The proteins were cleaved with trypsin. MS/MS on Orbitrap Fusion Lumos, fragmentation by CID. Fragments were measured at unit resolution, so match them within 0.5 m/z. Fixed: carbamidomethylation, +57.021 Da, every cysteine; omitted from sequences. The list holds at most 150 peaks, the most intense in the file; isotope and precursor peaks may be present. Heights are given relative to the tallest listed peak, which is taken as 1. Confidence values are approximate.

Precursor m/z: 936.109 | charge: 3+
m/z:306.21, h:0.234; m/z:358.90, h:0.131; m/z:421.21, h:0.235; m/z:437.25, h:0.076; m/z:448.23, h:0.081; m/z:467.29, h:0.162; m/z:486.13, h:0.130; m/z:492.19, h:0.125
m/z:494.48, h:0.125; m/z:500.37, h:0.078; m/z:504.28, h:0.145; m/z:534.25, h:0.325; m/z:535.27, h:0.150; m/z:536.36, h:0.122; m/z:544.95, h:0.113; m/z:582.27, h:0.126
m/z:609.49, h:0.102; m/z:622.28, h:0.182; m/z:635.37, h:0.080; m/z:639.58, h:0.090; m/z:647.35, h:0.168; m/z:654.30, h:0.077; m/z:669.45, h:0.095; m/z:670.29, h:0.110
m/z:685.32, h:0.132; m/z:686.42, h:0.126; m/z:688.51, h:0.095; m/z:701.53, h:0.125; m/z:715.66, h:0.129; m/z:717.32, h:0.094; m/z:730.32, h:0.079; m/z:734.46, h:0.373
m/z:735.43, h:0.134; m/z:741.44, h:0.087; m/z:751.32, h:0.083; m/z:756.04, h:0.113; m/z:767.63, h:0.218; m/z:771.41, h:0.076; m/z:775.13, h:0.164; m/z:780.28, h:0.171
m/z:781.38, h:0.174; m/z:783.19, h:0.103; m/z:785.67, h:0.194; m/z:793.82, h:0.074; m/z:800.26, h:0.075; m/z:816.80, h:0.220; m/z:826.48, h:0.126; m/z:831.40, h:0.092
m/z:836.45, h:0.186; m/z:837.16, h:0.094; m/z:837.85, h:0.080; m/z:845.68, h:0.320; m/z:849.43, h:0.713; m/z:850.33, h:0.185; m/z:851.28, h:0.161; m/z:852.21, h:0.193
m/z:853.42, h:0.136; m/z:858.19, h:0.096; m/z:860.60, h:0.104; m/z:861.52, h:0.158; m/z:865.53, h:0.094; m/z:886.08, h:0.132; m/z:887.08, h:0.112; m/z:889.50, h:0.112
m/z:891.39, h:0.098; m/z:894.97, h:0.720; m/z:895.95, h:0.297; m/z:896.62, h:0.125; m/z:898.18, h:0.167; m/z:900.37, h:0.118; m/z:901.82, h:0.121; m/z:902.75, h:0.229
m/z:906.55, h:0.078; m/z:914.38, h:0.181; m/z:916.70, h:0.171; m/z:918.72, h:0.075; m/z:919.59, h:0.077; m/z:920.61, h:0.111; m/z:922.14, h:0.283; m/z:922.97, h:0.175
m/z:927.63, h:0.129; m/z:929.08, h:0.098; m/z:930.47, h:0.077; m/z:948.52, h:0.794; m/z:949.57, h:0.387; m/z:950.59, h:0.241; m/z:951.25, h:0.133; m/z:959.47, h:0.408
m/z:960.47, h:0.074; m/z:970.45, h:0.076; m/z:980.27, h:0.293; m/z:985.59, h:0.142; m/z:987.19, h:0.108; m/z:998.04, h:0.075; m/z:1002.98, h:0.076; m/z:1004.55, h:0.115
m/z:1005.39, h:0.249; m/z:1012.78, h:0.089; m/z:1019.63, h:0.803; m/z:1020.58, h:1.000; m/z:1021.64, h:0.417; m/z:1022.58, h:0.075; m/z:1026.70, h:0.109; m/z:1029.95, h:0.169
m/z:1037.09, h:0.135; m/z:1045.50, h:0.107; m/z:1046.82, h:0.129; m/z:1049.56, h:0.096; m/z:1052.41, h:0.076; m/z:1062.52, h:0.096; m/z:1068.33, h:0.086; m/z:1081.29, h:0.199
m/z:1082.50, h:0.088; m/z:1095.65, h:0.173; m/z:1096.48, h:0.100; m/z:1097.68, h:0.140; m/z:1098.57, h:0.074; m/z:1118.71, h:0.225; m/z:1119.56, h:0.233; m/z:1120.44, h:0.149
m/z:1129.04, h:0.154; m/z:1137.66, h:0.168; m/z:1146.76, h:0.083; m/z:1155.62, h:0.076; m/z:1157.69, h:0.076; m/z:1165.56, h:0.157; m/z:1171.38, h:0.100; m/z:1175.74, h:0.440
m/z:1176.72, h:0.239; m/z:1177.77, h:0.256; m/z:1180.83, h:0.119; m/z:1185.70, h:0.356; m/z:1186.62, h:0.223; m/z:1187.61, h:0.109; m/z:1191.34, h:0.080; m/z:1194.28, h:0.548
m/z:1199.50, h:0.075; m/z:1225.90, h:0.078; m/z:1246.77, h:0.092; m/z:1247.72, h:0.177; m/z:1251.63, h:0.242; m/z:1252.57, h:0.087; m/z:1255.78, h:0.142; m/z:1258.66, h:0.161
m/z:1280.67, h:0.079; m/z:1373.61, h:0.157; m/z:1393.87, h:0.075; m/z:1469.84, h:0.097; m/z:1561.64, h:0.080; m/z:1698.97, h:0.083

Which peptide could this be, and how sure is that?
GYDSDNPRVPGDVGMAGVAVDSILDMR (prob. 0.99)

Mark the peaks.
1020.58 = y20-H2O^2, 1019.63 = y9, 948.52 = y8, 849.43 = y7, 1175.74 = y11, 949.57 = y8 iso1, 734.46 = y6, 534.25 = y4, 1176.72 = y11 iso1, 421.21 = y3, 306.21 = y2, 1118.71 = y10, 767.63 = y15^2, 850.33 = y7 iso1, 647.35 = y5, 535.27 = y4 iso1, 1037.09 = b21^2, 735.43 = y6 iso1, 1004.55 = b9, 1246.77 = y12, 831.40 = y7-H2O, 635.37 = b6-NH3, 970.45 = b20-H2O^2, 1157.69 = y11-H2O

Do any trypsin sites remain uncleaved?
1, located after R8.